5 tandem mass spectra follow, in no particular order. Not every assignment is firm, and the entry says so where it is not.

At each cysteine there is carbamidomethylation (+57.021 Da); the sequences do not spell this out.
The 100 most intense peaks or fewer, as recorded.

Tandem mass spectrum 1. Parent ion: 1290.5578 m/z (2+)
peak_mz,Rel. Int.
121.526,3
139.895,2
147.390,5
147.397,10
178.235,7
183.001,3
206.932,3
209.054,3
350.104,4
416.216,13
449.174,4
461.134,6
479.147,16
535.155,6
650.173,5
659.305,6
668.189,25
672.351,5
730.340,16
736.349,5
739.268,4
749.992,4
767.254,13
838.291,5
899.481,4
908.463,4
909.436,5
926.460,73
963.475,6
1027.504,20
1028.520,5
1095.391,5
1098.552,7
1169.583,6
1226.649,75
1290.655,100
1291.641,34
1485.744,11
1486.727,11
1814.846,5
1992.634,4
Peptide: [+42.0106]-M[+15.9949]ESM[+15.9949]DVAQEGTSAAATPVAENGPDK, probability 0.90
Precursor mass error: +0.3 ppm; Explained intensity: 45%; Bonds covered: 11 of 24
Explained peaks:
mz,ion
350.104,SM[+15.9949]D internal
416.216,y4
449.174,SM[+15.9949]DV internal
479.147,ESM[+15.9949]D internal
535.155,b4-18
650.173,b5-18
659.305,y6
668.189,b5
730.340,y7
739.268,a6
767.254,b6
838.291,b7
908.463,y9-18
909.436,y9-17
926.460,y9
1027.504,y10
1095.391,b9
1098.552,y11
1169.583,y12
1485.744,y16

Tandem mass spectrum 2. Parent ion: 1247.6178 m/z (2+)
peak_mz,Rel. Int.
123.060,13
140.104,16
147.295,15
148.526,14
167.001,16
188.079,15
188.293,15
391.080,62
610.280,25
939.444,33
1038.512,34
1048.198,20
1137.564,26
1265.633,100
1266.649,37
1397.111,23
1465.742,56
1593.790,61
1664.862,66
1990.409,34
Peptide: SIAADGESVAQSIGAVVTEVSSSSSR, probability 0.90
Precursor mass error: +0.6 ppm; Explained intensity: 59%; Bonds covered: 8 of 25
Explained peaks:
mz,ion
610.280,y6
939.444,y9
1038.512,y10
1137.564,y11
1265.633,y13
1465.742,y15
1593.790,y16
1664.862,y17

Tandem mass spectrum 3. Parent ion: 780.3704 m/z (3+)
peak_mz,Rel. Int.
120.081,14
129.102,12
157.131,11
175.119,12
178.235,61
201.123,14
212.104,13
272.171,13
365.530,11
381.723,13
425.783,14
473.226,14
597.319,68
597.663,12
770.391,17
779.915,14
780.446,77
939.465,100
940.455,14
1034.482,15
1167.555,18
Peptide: [-17.0265]-QVLLGTNTAM[+15.9949]SGPMPNMPPMPR, probability 0.50; else [-17.0265]-QVLLGTNTAMSGPM[+15.9949]PNMPPMPR, probability 0.10
Positional isomers that this scan does not fully resolve.
Explained peaks, taking the likeliest candidate:
mz,ion
175.119,y1
212.104,PN internal
272.171,y2
597.319,y5
939.465,y8
1167.555,y10

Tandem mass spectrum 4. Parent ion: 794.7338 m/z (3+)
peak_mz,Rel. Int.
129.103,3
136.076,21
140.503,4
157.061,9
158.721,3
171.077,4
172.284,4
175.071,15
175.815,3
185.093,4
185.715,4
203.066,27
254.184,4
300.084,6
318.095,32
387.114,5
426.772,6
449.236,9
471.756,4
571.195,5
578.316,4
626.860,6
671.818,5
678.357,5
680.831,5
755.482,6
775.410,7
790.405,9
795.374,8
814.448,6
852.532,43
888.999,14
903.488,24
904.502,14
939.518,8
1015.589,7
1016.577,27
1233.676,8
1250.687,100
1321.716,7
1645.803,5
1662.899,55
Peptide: SDDSTTLLNNAPHILNNLGTGSK, probability 0.90
Precursor mass error: -1.1 ppm; Explained intensity: 61%; Bonds covered: 10 of 22
Explained peaks:
mz,ion
129.103,y1-18
175.071,a2
203.066,b2
300.084,b3-18
318.095,b3
387.114,b4-18
449.236,y5
775.410,y15(2+)
790.405,y8
903.488,y9
1016.577,y10
1233.676,y12-17
1250.687,y12
1321.716,y13
1662.899,y16

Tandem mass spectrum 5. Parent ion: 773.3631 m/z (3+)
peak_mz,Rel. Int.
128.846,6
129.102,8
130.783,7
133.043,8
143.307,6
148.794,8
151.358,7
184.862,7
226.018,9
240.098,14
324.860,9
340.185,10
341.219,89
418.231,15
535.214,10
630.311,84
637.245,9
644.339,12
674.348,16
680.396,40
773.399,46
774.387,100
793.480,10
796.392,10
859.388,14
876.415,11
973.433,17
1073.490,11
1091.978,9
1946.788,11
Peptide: QM[+15.9949]IALACAVGNTVNNDPDVGDK, probability 0.60
Explained peaks:
mz,ion
129.102,y1-18
133.043,immonium C(cam)
418.231,y4
630.311,y6
644.339,b6
859.388,y8
973.433,y9

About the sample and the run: Organisms in this study: Spodoptera frugiperda and Trichoplusia ni. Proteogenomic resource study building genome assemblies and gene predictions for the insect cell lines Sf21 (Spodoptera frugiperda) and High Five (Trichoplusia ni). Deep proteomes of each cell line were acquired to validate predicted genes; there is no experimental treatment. Enzyme used for proteolysis: trypsin. Where isotope peaks gave a fragment's charge, it was converted to its singly charged m/z.